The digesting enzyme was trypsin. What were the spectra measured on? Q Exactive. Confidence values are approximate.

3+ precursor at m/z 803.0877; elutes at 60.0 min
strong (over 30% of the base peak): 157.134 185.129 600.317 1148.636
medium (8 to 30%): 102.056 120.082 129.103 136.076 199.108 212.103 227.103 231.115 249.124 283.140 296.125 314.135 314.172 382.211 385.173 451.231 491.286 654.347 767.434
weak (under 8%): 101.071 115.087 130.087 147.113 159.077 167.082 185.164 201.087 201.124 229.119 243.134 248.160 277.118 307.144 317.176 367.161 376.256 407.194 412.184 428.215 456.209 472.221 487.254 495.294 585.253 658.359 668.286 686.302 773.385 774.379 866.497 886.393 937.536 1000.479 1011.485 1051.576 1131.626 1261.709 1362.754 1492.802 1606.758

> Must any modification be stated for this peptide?
No, none.

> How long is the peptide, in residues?
The peptide is 22 residues long.

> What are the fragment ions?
{"147.113": "y1 +K", "248.160": "y2 +T", "376.256": "y3 +K", "491.286": "y4 +D", "654.347": "y5 +Y", "767.434": "y6 +L", "866.497": "y7 +V", "937.536": "y8 +A", "1051.576": "y9 +N", "1148.636": "y10 +P", "1261.709": "y11 +L", "1362.754": "y12 +T", "185.129": "b2 +AI", "314.172": "b3 +E", "774.379": "b7", "129.103": "y1-H2O", "130.087": "y1-NH3", "1131.626": "y10-NH3", "157.134": "a2", "159.077": "int(SA)", "199.108": "int(PE-CO)", "201.087": "int(AE)", "212.103": "int(PN)", "227.103": "int(PE)", "243.134": "int(IE)", "249.124": "int(EF-CO)", "277.118": "int(EF)", "283.140": "int(PNA)", "296.125": "int(PES-H2O)", "314.135": "int(PES)", "382.211": "int(PNAV)", "385.173": "int(PESA)", "407.194": "int(YDK)", "456.209": "int(PESAA)", "487.254": "int(IEFP)", "495.294": "int(PNAVL)", "585.253": "int(PESAAE)", "658.359": "int(PNAVLY)", "102.056": "immonium E", "120.082": "immonium F", "136.076": "immonium Y"}

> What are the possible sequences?
AIEFPESAAETLPNAVLYDKTK
Confidence: 0.99